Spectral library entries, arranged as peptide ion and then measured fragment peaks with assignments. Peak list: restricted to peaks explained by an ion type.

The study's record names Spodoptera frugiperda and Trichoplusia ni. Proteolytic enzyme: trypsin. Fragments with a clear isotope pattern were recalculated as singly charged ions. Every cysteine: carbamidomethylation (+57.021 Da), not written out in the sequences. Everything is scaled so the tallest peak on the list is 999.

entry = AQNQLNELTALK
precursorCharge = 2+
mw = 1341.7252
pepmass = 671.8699
'129.102': 340 (y1-H2O)
'130.086': 289 (y1-NH3)
'147.113': 554 (y1)
'183.077': 697 (b2-NH3)
'200.103': 999 (b2)
'226.082': 268 (int. NE-H2O)
'228.134': 196 (int. LN)
'243.109': 380 (int. QN)
'244.092': 201 (int. NE)
'260.197': 242 (y2)
'297.119': 127 (b3-NH3)
'314.145': 139 (b3)
'331.234': 268 (y3)
'357.176': 174 (int. LNE)
'432.282': 360 (y4)
'545.365': 184 (y5)
'674.408': 134 (y6)
'788.452': 428 (y7)
'901.535': 345 (y8)
'1143.636': 272 (y10)
$$$$
Reliability: secure

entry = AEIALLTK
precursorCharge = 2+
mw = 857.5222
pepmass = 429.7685
'129.102': 183 (y1-H2O)
'130.087': 108 (y1-NH3)
'147.113': 244 (y1)
'173.092': 999 (a2)
'201.087': 610 (b2)
'230.150': 95 (y2-H2O)
'248.161': 436 (y2)
'298.213': 378 (int. IAL)
'361.245': 292 (y3)
'399.261': 92 (int. ALLT)
'474.329': 199 (y4)
'545.366': 424 (y5)
'658.450': 424 (y6)
$$$$
Reliability: secure

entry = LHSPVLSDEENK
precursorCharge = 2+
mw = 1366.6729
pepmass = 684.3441
'110.072': 216 (imm H)
'129.102': 130 (y1-H2O)
'130.086': 31 (y1-NH3)
'147.113': 53 (y1)
'169.133': 36 (int. PV-CO)
'197.129': 57 (int. PV)
'223.155': 175 (a2)
'225.098': 199 (int. HS)
'244.129': 36 (y2-NH3)
'251.150': 999 (b2)
'261.156': 121 (y2)
'284.160': 67 (int. SPV)
'310.213': 34 (int. PVL)
'320.172': 110 (b3-H2O)
'338.182': 282 (b3)
'372.187': 28 (y3-H2O)
'390.198': 24 (y3)
'397.245': 43 (int. SPVL)
'461.152': 21 (int. SDEE)
'501.228': 34 (y4-H2O)
'512.272': 35 (int. PVLSD)
'519.241': 69 (y4)
'634.267': 41 (y5)
'641.315': 20 (int. PVLSDE)
'721.299': 97 (y6)
'834.383': 92 (y7)
'933.451': 25 (y8)
'1013.483': 26 (y9-NH3)
'1030.504': 240 (y9)
'1099.523': 41 (y10-H2O)
'1117.536': 187 (y10)
'1236.586': 49 (y11-H2O)
'1254.594': 21 (y11)
$$$$
Reliability: secure

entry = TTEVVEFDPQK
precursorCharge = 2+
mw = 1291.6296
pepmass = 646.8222
'129.102': 82 (y1-H2O)
'130.086': 281 (y1-NH3)
'147.113': 77 (y1)
'175.108': 266 (a2)
'185.092': 480 (b2-H2O)
'201.123': 144 (int. EV-CO)
'203.102': 236 (b2)
'226.118': 330 (int. PQ)
'229.118': 154 (int. EV)
'231.097': 89 (int. TE)
'258.145': 57 (y2-NH3)
'275.171': 56 (y2)
'314.134': 379 (b3-H2O)
'332.145': 184 (b3)
'372.224': 999 (y3)
'413.202': 56 (b4-H2O)
'431.213': 66 (b4)
'487.251': 83 (y4)
'634.319': 124 (y5)
'763.361': 180 (y6)
'862.429': 269 (y7)
'961.496': 123 (y8)
'1090.540': 87 (y9)
$$$$
Reliability: secure

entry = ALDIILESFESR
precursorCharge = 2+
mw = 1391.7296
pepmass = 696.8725
'120.081': 232 (imm F)
'157.134': 419 (a2)
'158.093': 43 (y1-NH3)
'175.119': 157 (y1)
'185.129': 373 (b2)
'199.181': 102 (int. II-CO)
'201.123': 297 (int. LD-CO)
'227.176': 77 (int. II)
'229.118': 204 (int. LD)
'243.134': 43 (int. LE)
'245.124': 45 (y2-NH3)
'262.151': 285 (y2)
'300.156': 999 (b3)
'342.202': 127 (int. LDI)
'385.245': 209 (a4)
'413.240': 259 (b4)
'538.262': 67 (y4)
'625.294': 339 (y5)
'736.322': 81 (y6-H2O)
'754.337': 370 (y6)
'849.405': 44 (y7-H2O)
'867.420': 750 (y7)
'980.505': 615 (y8)
'1093.589': 130 (y9)
'1208.617': 218 (y10)
$$$$
Reliability: secure